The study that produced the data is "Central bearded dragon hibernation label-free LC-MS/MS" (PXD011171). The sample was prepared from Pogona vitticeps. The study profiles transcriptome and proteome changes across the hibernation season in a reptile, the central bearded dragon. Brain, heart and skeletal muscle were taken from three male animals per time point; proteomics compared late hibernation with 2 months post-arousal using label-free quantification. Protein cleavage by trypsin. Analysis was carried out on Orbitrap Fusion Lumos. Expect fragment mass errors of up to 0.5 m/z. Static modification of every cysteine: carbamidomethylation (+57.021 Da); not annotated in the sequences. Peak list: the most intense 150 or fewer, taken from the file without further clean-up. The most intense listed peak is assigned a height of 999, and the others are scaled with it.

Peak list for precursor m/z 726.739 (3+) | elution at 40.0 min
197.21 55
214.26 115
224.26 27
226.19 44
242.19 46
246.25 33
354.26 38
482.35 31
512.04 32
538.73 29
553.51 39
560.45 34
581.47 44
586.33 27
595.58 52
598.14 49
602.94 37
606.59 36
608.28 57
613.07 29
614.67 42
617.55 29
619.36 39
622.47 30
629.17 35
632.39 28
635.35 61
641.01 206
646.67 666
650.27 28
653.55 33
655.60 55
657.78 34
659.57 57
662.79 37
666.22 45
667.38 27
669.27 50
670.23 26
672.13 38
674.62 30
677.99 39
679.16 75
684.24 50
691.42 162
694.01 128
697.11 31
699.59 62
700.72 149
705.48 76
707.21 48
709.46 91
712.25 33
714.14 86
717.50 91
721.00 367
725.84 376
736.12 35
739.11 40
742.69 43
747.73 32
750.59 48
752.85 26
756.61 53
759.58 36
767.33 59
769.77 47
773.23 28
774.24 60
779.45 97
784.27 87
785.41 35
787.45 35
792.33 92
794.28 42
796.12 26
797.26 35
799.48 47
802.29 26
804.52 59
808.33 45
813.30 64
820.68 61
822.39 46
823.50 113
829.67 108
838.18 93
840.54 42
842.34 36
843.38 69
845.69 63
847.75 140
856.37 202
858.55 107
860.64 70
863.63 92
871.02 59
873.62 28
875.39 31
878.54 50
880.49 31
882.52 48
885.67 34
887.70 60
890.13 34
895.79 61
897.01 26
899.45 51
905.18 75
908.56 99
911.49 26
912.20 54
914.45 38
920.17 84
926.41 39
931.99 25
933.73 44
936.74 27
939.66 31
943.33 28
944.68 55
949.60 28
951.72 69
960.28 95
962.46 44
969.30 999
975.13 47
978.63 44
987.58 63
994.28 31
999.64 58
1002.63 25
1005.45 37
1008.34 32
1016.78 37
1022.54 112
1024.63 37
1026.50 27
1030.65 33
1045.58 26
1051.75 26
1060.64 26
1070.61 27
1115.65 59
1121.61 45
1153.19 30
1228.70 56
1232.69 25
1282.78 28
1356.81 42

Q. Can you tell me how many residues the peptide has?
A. It has 18 residues.

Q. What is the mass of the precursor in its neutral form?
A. Evaluating 3 × (m/z − 1.00728) gives 2177.195 Da.

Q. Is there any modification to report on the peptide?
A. Modifications to report: none.

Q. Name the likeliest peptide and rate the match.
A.
1. QLPQQQVQLQEAQVRKEK: 99%

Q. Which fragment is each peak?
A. 214.26 [a(2)], 242.19 [b(2)], 560.45 [y(4)], 646.67 [y(16)^3], 721.00 [precursor-H2O^3], 787.45 [y(6)], 792.33 [y(13)^2], 822.39 [b(7)], 847.75 [y(14)-H2O^2], 856.37 [y(14)^2], 858.55 [y(7)], 960.28 [y(16)-H2O^2], 969.30 [y(16)^2], 987.58 [y(8)], 1115.65 [y(9)], 1228.70 [y(10)], 1356.81 [y(11)]

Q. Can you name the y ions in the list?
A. y4, y6, y7, y8, y9, y10, y11, y13, y14 and y16.

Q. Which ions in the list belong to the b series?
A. b2 and b7.

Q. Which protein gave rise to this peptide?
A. Tripartite motif-containing protein 72 (TRIM72, A0A6J0UQD9), residues 135 to 152.

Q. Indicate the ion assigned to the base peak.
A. mz=969.30; ion=y(16)^2; description=the last 16 residues (PQQQVQLQEAQVRKEK), charge 2+